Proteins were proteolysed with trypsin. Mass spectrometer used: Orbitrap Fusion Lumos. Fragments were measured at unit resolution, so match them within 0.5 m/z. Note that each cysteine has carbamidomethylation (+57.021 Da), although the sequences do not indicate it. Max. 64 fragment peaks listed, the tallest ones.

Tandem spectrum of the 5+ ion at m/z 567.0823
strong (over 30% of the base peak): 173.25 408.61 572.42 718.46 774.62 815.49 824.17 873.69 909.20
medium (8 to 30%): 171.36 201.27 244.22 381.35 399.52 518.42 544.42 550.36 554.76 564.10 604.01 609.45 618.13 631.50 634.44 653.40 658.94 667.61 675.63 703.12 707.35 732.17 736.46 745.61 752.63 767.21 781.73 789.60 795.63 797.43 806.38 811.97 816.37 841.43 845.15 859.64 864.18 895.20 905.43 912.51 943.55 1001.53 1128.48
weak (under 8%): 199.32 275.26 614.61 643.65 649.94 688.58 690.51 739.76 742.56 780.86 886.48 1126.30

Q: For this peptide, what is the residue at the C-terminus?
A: Q (glutamine).

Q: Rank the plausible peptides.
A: SIVVDFFHCPPPHAVGQGAPSLHHPQ
P(correct): 99%

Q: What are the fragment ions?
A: y_2 (244.22), y_4 (518.42), y_5 (631.50), y_6 (718.46), y_7 (815.49), y_7++ (408.61), y_8 (886.48), y_9 (943.55), y_11 (1128.48), y_12++ (614.61), y_13++ (649.94), y_15++ (767.21), y_17++ (864.18), y_19+++ (675.63), y_23+++ (845.15), b_2 (201.27), a_2 (173.25), y_3 or b_4-H2O (381.35), y_7 isotope (816.37)

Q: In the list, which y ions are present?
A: y2, y4, y5, y6, y7, y8, y9, y11, y12, y13, y15, y17, y19 and y23.